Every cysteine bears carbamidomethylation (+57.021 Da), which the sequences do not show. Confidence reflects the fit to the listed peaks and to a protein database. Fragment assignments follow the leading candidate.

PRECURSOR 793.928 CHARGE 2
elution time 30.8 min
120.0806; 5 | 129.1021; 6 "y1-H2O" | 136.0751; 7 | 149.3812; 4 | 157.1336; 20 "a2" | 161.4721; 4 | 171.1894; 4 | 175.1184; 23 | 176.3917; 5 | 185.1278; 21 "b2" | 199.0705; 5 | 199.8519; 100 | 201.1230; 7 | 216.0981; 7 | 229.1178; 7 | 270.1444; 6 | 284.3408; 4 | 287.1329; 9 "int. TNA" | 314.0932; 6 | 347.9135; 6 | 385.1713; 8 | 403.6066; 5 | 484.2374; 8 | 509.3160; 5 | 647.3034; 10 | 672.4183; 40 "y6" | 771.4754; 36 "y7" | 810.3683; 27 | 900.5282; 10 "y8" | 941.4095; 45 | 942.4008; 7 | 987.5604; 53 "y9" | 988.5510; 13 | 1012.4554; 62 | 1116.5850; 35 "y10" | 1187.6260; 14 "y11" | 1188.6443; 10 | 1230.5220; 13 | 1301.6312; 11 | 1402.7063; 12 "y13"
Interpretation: ALTNAESEVAALNRK
Probability: 99%
Molecular formula: C66H115N21O24; Calculated monoisotopic mass: 1585.8424 Da; Cleavages seen: 7 of 14; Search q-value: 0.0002; Taxon: Apis mellifera; Stretches of unproven order: A1-L2, T3-N4, A10-K15
Probably mixed in: LDESMAMYEQSQR, charge 2, m/z 794.34; its peaks: y1 175.12, b2 229.12, y5 647.30, y6 810.37, y7 941.41, y10 1230.52

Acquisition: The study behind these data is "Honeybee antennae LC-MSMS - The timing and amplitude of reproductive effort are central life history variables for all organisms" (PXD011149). The sample is from Apis mellifera. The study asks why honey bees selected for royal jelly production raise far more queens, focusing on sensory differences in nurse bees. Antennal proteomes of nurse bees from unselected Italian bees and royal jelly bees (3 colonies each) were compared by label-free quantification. Digestion protease: trypsin. Mass spectrometer: Q Exactive.